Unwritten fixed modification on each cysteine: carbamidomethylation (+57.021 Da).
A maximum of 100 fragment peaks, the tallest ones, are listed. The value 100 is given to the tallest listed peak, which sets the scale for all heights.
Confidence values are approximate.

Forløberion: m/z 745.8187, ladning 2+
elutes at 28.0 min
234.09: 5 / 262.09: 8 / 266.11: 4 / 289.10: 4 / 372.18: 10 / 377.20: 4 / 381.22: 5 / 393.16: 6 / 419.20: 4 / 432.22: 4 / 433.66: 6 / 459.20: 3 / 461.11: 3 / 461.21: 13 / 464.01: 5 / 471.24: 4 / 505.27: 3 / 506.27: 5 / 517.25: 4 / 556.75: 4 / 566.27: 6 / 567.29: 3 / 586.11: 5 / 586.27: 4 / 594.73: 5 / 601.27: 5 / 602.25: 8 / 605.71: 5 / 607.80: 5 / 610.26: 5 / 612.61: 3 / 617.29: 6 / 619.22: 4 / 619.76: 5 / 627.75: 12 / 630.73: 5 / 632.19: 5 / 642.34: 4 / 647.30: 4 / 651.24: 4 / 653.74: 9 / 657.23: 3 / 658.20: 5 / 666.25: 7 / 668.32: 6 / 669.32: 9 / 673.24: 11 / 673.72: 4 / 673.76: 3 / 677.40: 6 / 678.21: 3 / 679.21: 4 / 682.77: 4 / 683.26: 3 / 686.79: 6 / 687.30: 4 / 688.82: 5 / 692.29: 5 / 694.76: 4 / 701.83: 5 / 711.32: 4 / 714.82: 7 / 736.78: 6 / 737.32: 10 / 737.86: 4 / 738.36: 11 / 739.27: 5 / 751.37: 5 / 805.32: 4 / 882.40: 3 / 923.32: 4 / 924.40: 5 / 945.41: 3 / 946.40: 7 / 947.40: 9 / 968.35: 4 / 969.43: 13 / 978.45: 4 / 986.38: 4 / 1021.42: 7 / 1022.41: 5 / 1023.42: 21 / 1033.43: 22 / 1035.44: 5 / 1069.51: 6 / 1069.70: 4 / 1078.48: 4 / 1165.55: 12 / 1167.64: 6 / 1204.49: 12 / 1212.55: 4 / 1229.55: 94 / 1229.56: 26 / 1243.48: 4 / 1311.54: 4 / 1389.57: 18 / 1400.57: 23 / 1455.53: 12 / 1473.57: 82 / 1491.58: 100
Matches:
#1 TCPVSMM[+15.9949]YQETK - 50%
#2 TCPVSM[+15.9949]MYQETK - 50%
The peaks do not settle the modification site.
Ion assignments for the first candidate: 234.09 = a2; 262.09 = b2; 377.20 = y3; 505.27 = y4; 668.32 = y5; 686.79 = y11-NH3^2; 882.40 = y7-CH4SO; 946.40 = y7; 969.43 = y8-CH4SO; 986.38 = b8; 1033.43 = y8; 1165.55 = y10-CH4SO; 1229.56 = y10; 1243.48 = b10; 1389.57 = y11

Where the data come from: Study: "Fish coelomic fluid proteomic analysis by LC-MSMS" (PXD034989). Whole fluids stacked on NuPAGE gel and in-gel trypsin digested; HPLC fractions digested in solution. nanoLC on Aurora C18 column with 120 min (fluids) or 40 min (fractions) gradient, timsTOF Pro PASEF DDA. Protein cleavage by trypsin. These spectra were measured on timsTOF Pro.